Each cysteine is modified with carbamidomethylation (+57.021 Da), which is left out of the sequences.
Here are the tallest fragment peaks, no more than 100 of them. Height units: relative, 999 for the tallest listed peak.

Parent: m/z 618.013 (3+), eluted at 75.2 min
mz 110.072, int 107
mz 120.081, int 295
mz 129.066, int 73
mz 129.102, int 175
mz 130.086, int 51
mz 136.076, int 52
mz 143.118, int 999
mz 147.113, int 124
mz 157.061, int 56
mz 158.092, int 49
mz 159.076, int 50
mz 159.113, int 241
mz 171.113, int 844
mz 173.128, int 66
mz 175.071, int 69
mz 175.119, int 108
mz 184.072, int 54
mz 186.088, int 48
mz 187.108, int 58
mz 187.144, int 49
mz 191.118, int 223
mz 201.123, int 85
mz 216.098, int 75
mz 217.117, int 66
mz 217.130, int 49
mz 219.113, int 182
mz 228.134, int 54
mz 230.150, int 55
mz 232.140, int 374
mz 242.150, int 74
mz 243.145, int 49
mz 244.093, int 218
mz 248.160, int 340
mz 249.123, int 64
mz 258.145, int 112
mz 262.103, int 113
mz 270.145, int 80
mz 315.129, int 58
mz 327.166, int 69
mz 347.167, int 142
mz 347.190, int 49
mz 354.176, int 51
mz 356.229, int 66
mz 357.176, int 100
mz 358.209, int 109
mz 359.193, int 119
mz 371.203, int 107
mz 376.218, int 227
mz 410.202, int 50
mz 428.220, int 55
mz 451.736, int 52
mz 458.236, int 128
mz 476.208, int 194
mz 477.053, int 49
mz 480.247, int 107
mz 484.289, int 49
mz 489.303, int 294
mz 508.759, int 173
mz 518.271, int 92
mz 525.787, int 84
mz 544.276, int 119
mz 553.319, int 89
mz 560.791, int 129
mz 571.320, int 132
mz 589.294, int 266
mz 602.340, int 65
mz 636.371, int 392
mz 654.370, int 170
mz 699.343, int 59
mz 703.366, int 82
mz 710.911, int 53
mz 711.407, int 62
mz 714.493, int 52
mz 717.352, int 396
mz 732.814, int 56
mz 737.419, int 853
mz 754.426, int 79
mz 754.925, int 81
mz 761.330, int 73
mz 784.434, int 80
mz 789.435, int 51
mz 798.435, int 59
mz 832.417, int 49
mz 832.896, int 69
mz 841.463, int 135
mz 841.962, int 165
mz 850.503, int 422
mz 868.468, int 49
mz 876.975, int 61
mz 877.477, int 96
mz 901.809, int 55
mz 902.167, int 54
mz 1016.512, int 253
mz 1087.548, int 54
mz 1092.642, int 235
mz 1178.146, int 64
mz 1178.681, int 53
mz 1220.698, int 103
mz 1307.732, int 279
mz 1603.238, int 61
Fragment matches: 120.081 F immonium, 129.102 y1-H2O, 130.086 y1-NH3, 143.118 a2, 147.113 y1, 157.061 int(SS-H2O), 159.076 int(AS), 171.113 b2, 173.128 int(SL-CO), 175.071 int(SS), 201.123 int(SL), 216.098 int(SQ), 230.150 a3, 242.150 int(LQ), 244.093 int(SSS-H2O), 248.160 y2, 249.123 int(TF), 258.145 b3, 262.103 int(SSS), 327.166 b4-H2O, 356.229 int(K(gg)I), 358.209 y3-H2O, 359.193 y3-NH3, 371.203 int(QK(gg)), 376.218 y3, 458.236 int(SQK(gg)), 484.289 int(QK(gg)I), 489.303 y4, 571.320 int(LSQK(gg)), 602.340 y9-NH3++, 636.371 y5, 654.370 y10++, 710.911 y11++, 711.407 y11++ iso1, 737.419 y6, 754.426 y12++, 754.925 y12++ iso1, 789.435 y13-NH3++, 841.463 y14++, 841.962 y14++ iso1, 850.503 y7, 868.468 y15-NH3++, 876.975 y15++, 877.477 y15++ iso1, 1092.642 y8, 1220.698 y9, 1307.732 y10
Leading candidate: VASSSLSQK(gg)ITFLQTK
Certainty: high, 99%
Modifications: a diglycine remnant of ubiquitin on K9; Formula: C81H138N22O27; Calculated monoisotopic mass: 1851.0102 Da; Bond coverage: 15 of 15; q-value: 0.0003; Neutral mass: 1851.017 Da; Order not fixed by the main ion series: none

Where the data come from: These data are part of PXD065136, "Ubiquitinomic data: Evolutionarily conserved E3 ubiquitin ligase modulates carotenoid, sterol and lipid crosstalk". The biological material was derived from Phaffia rhodozyma. Conditions of this sample: strain: CBS 6938; material: cells; time: 12 h culture; extract: K-ε-GG ubiquitin remnant peptide enrichment. Protease: trypsin. Mass spectrometer: Q Exactive HF-X. Fragmentation method: HCD.